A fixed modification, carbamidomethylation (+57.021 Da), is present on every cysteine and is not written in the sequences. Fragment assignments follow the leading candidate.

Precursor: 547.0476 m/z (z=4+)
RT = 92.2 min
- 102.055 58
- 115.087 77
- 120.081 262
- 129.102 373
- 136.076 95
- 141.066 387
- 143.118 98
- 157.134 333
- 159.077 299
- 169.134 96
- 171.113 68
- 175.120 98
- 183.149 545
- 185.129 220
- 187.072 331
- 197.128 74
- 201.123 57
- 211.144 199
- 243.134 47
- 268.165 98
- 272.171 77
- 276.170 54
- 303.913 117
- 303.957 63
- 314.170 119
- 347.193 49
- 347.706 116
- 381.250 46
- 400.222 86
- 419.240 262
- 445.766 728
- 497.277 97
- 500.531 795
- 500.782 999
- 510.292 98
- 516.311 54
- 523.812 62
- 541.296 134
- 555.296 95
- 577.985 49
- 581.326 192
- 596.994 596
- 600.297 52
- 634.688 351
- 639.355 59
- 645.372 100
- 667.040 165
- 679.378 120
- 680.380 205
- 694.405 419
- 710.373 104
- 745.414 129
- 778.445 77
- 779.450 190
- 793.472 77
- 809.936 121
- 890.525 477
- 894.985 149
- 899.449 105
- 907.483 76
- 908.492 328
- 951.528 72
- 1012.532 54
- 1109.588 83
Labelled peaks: 102.055 immonium E; 120.081 immonium F; 143.118 LG-CO internal; 159.077 a2; 169.134 VP-CO internal; 171.113 LG internal; 175.120 y1; 183.149 PL-CO internal; 187.072 b2; 197.128 VP internal; 211.144 PL internal; 243.134 LE internal; 268.165 PLG internal; 272.171 y2; 276.170 FK internal; 347.706 y5++; 381.250 PLGL internal; 400.222 KDGV internal; 419.240 y3; 445.766 y7++; 497.277 y13+++; 500.531 y18++++; 500.782 y18++++ M+1; 510.292 PLGLE internal; 523.812 y9++; 577.985 y15+++; 581.326 y10++; 596.994 y16+++; 634.688 y17+++; 645.372 y11++; 667.040 y18+++; 694.405 y5; 745.414 y13++; 793.472 y6; 809.936 y14++; 890.525 y7; 894.985 y16++; 951.528 y17++
Top candidate: ADPLGLEAEKDGVPVFKFPR, high
Formula: C101H157N25O29
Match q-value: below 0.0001
Another precursor seems to contribute: ALEVYDLIR/2 at m/z 546.31, with 185.129 b2; 314.170 b3; 516.311 y4; 679.378 y5; 778.445 y6; 907.483 y7

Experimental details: Origin (species): Mus musculus. Experimental condition: genotype: wild type; health: healthy. Protein digestion was performed with trypsin. Fragmentation: HCD; instrument: Q Exactive HF-X.